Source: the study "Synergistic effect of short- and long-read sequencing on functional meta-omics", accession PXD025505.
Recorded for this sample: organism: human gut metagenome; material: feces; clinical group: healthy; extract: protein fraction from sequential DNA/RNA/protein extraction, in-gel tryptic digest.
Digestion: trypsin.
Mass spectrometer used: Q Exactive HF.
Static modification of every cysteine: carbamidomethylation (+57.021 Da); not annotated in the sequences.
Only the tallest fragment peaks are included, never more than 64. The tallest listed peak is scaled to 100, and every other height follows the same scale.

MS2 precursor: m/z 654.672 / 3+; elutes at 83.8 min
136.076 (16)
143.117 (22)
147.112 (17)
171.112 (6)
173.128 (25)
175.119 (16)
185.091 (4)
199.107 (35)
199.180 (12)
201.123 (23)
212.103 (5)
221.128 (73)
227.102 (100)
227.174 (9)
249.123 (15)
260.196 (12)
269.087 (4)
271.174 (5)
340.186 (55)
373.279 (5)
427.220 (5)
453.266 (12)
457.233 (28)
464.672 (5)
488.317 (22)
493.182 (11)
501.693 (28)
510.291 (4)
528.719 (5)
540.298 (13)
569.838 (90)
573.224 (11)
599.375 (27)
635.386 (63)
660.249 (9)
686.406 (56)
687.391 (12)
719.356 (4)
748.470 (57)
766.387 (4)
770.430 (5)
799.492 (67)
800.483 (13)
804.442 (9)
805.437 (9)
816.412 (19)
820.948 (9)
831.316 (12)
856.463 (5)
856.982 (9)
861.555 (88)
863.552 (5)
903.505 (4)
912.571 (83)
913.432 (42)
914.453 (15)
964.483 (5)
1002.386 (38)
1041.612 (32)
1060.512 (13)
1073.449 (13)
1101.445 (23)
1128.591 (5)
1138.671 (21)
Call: ARDDDSGNNGVILFSILR [99%]
Modifications: none; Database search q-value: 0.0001; Order taken from the database: A1-D5, G7-N8, N9-G10, S15-L17
What each peak is: 175.12 is y1, 271.17 is y2-NH3, 464.67 is b9-NH3^2, 488.32 is y4, 493.18 is b10-NH3^2, 501.69 is b10^2, 573.22 is b5, 635.39 is y5, 660.25 is b6, 748.47 is y6, 831.32 is b8, 861.56 is y7, 1002.39 is b10, 1073.45 is a11, 1101.45 is b11